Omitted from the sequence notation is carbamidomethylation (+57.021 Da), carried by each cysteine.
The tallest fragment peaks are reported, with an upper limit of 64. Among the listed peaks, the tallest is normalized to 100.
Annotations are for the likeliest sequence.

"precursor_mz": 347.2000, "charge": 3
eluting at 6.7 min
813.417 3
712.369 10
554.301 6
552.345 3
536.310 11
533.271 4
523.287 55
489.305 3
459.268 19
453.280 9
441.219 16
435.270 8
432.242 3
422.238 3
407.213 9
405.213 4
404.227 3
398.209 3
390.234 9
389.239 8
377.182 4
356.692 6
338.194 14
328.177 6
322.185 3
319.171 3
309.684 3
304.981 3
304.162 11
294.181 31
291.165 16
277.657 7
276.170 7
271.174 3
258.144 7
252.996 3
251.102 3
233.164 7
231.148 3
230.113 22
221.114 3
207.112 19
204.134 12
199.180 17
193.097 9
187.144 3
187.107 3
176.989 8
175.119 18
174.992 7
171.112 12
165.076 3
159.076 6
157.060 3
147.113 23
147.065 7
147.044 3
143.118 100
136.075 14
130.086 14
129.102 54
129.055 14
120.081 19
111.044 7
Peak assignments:
- 175.12: y1
- 199.18: a2
- 221.11: y3^2
- 277.66: y4^2
- 304.16: y2
- 319.17: y5-H2O^2
- 328.18: y5^2
- 356.69: y6^2
- 398.21: y7-H2O^2
- 407.21: y7^2
- 441.22: y3
- 554.30: y4
- 712.37: y6
- 813.42: y7
Peptide: LITGTLHER
Confidence in the match: 99%
Modifications: none
Elemental formula: C45H78N14O14
Theoretical neutral mass: 1038.5822 Da
Explained intensity: 16%
Backbone bonds with an ion: 7 of 8
Protein match: V-type proton ATPase subunit d (vatD-1, P54641)
Location: 118-126
Stretches of unproven order: none

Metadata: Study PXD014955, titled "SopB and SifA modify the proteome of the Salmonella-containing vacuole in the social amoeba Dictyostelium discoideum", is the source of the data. Organisms in this study: Dictyostelium discoideum and Salmonella enterica subsp. enterica serovar Typhimurium str. 14028S. Sample details: fraction: gel slice 7. Digestion: trypsin. The spectra come from Q Exactive, and fragmentation was by HCD.